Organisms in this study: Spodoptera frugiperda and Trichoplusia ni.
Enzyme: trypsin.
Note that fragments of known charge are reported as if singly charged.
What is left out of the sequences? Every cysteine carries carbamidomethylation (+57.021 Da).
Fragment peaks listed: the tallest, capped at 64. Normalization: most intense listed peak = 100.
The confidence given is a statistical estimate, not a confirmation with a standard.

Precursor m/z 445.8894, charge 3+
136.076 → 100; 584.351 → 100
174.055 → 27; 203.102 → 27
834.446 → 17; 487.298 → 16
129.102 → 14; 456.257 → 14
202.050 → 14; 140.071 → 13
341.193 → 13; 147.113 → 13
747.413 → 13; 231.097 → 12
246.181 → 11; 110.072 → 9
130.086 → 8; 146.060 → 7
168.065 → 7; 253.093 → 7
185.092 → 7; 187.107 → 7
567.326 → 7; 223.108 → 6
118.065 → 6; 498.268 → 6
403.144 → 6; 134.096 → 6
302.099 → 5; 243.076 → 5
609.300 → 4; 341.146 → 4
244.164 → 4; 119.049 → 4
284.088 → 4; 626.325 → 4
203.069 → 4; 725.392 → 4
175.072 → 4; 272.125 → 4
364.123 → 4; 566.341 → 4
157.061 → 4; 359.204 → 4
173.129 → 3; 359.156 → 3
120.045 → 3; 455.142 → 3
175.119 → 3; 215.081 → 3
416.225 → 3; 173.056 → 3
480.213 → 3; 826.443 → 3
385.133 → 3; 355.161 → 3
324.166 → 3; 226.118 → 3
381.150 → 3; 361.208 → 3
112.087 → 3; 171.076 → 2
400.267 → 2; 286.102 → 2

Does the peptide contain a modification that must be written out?
No, nothing to report.

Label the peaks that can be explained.
imm. Y (136.08); y5 (584.35); a2 (203.10); y7 (834.45); y4 (487.30); y1-H2O (129.10); internal-PSR (341.19); y1 (147.11); y6 (747.41); b2 (231.10); y1-NH3 (130.09); internal-PS (185.09); internal-VS (187.11); y5-NH3 (567.33); b4 (403.14); internal-EGD (302.10); y2 (244.16); internal-EGD-H2O (284.09); internal-GDV (272.13); y5-H2O (566.34); internal-GDVS (359.16); internal-GD (173.06); b4-H2O (385.13); imm. R-NH3 (112.09); y3 (400.27)

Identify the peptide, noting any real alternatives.
TEGDVSYPSRPK - 0.99